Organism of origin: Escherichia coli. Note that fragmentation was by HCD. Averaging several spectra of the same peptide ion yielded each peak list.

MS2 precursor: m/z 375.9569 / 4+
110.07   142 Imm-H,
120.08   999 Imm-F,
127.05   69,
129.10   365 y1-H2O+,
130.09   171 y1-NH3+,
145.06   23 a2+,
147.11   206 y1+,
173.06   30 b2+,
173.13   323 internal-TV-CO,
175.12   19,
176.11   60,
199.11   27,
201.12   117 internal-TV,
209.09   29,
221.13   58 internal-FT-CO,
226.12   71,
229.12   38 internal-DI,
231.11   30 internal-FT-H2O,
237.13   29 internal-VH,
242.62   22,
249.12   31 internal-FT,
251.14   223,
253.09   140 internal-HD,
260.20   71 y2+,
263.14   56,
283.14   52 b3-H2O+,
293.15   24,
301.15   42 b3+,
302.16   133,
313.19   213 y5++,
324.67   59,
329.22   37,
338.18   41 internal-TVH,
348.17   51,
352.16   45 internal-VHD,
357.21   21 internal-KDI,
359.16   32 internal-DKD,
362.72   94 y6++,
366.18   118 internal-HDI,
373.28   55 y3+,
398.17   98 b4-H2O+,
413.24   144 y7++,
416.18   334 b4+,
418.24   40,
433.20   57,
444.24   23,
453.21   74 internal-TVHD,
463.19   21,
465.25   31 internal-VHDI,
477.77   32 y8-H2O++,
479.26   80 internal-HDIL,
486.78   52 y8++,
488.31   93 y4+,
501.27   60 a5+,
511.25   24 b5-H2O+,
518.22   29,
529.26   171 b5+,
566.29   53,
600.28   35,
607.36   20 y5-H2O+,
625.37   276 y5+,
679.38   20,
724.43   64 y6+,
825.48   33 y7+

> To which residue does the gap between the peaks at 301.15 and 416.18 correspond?
Here the gap is 115.03, a match for aspartate (D) with its residue mass of 115.03.

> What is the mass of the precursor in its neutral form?
1499.798 Da, from (m/z − 1.00728) × 4.

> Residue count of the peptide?
Length: 13 residues.

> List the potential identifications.
GDKDIFTVHDILK (very high, 99%)

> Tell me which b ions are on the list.
b2, b3, b4 and b5.

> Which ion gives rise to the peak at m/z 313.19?
m/z 313.19 corresponds to y5++, i.e. the last 5 residues (HDILK), charge 2+.

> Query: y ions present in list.
y1, y2, y3, y4, y5, y6, y7 and y8.